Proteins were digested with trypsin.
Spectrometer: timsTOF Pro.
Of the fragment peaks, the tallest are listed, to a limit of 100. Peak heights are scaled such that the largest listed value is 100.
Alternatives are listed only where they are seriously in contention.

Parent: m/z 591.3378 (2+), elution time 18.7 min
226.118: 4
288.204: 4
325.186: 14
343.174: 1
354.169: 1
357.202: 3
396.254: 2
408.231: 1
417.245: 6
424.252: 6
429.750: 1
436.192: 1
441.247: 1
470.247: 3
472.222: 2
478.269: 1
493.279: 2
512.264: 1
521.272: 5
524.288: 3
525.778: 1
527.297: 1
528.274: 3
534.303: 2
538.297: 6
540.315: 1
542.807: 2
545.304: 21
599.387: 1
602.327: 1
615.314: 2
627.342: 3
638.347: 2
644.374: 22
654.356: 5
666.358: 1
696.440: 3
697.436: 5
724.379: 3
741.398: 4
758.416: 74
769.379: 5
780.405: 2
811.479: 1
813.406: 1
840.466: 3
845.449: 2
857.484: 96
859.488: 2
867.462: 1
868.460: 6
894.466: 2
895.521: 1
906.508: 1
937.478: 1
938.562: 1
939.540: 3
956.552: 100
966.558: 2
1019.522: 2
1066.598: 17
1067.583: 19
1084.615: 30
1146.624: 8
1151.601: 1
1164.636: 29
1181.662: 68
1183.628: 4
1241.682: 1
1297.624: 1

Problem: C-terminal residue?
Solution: Arginine, R.

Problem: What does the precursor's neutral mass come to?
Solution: Taking the proton mass 1.00728 off the m/z and then multiplying by 2 gives 1180.661 Da.

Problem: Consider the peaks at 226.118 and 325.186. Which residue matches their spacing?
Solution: A difference of 99.068 is observed; it matches valine (V), residue mass 99.068.

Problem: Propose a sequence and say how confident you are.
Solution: PQVVNVQELR
How sure: 99%
Other contenders: none

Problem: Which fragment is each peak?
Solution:
y8 956.552
y7 857.484
y6 758.416
prec 1181.662
y9 1084.615
y5 644.374
y4 545.304
y9-NH3 1067.583
y9-H2O 1066.598
b3 325.186
y3 417.245
b4 424.252
b5 538.297
b5-NH3 521.272
b2 226.118
y2 288.204
y5-NH3 627.342
y4-NH3 528.274
y7-NH3 840.466
b8 894.466
y9++ 542.807
int. QVVN 441.247
y4-H2O 527.297

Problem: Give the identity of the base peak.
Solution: It is y8 at m/z 956.552: the last 8 residues (VVNVQELR), charge 1+.